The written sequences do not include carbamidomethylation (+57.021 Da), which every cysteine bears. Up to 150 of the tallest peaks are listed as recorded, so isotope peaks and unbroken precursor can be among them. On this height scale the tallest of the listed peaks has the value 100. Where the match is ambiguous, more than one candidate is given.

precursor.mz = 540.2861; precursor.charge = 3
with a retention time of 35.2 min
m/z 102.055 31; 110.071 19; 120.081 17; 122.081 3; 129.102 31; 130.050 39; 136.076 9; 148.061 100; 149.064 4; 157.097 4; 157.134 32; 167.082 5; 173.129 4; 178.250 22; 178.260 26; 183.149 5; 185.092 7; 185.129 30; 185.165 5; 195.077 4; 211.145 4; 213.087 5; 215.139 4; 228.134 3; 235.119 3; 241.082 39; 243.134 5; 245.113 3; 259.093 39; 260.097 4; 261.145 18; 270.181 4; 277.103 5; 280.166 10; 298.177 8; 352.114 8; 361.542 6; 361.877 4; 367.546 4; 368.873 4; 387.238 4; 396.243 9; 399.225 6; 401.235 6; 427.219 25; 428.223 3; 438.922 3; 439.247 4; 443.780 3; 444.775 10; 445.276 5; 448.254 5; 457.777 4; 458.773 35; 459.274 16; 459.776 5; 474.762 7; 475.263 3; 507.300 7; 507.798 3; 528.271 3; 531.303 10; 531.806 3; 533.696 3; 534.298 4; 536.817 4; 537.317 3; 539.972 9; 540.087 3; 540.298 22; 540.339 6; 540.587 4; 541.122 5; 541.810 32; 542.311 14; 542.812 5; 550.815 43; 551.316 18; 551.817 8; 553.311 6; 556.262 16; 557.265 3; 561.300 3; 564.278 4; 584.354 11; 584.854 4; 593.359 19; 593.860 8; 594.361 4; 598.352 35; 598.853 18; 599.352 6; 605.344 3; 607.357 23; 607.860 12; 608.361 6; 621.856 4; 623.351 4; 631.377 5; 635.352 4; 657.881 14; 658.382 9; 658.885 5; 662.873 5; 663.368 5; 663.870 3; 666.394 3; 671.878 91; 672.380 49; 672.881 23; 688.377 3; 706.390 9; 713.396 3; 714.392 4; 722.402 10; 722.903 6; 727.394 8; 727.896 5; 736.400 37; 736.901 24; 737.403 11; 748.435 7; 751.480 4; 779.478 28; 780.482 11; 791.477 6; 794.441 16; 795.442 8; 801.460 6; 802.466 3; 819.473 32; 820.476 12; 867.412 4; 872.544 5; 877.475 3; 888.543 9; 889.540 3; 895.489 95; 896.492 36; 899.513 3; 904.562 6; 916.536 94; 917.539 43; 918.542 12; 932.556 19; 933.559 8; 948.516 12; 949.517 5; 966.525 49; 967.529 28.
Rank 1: PLARDLLHPSLEEE (prob. 99%)
PTMs: none | Calculated mass: 1617.8362 Da | Share of listed intensity explained: 55%
Ion assignments:
102.055: immonium E
110.071: immonium H
130.050: y1-H2O
148.061: y1
149.064: y1 iso1
157.097: int. PS-CO
157.134: int. LA-CO
167.082: int. PS-H2O
183.149: a2
185.092: int. PS
185.129: int. LA
211.145: b2
215.139: int. LE-CO
235.119: int. HP
243.134: int. LE
259.093: y2-H2O
260.097: y2-H2O iso1
277.103: y2
280.166: int. PSL-H2O
298.177: int. PSL
427.219: int. PSLE
428.223: int. PSLE iso1
458.773: b8++
459.274: b8++ iso1
459.776: b8++ iso2
507.300: b9++
507.798: b9++ iso1
550.815: b10++
551.316: b10++ iso1
551.817: b10++ iso2
553.311: b5
556.262: int. PSLEE
557.265: int. PSLEE iso1
598.352: b11-H2O++
598.853: b11-H2O++ iso1
599.352: b11-H2O++ iso2
607.357: b11++
607.860: b11++ iso1
608.361: b11++ iso2
662.873: b12-H2O++
666.394: b6
671.878: b12++
672.380: b12++ iso1
672.881: b12++ iso2
727.394: b13-H2O++
727.896: b13-H2O++ iso1
736.400: b13++
736.901: b13++ iso1
737.403: b13++ iso2
751.480: a7
779.478: b7
780.482: b7 iso1
888.543: a8
889.540: a8 iso1
899.513: b8-NH3
916.536: b8
917.539: b8 iso1
918.542: b8 iso2

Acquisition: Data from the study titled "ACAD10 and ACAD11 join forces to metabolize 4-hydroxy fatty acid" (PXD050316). Derived from Homo sapiens. Experimental condition: material: cell lysate affinity pull-down; extract: anti-HA pull-down. Peptides were produced with Glu-C as the protease. For these measurements the instrument was Orbitrap Fusion Lumos and fragmentation was done by HCD.